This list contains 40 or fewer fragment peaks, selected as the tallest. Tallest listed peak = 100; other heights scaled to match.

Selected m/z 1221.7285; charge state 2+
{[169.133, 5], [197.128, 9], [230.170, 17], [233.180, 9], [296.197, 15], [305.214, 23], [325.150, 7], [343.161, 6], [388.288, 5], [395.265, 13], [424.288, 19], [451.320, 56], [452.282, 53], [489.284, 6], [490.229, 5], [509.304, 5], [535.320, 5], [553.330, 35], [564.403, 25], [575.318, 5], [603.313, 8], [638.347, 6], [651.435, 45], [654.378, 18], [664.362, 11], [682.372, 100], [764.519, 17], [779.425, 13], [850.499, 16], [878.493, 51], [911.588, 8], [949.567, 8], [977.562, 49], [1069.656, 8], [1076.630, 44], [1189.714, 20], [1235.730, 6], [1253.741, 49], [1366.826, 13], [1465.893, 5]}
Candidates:
1) (tmtpro)-FTEPVVVLPSGTFLSLK(tmtpro)	high
Mods: a TMTpro tag on the N-terminus and a TMTpro tag on K17
Error: -0.3 ppm
Explained intensity: 93%
Bond coverage: 14 of 16
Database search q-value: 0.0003
Species: Rattus norvegicus
Measured neutral mass: 2441.442 Da
Matched peaks: 451.320 is y1, 564.403 is y2, 651.435 is y3, 764.519 is y4, 911.588 is y5, 1069.656 is y7, 1253.741 is y9, 1366.826 is y10, 1465.893 is y11, 452.282 is b1, 553.330 is b2, 682.372 is b3, 779.425 is b4, 878.493 is b5, 977.562 is b6, 1076.630 is b7, 1189.714 is b8, 1235.730 is y9-18, 535.320 is b2-18, 664.362 is b3-18, 424.288 is a1, 654.378 is a3, 850.499 is a5, 949.567 is a6, 169.133 is PV-28 internal, 197.128 is PV internal, 296.197 is PVV internal, 343.161 is PSGT internal, 395.265 is PVVV internal, 490.229 is PSGTF internal, 603.313 is PSGTFL internal, 305.214 is cleaved tag

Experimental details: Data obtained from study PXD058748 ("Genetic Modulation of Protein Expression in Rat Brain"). Sample source (organism): Rattus norvegicus. The sample: material: whole brain. The sample was digested using trypsin. How were the spectra acquired? On Orbitrap Fusion, using HCD.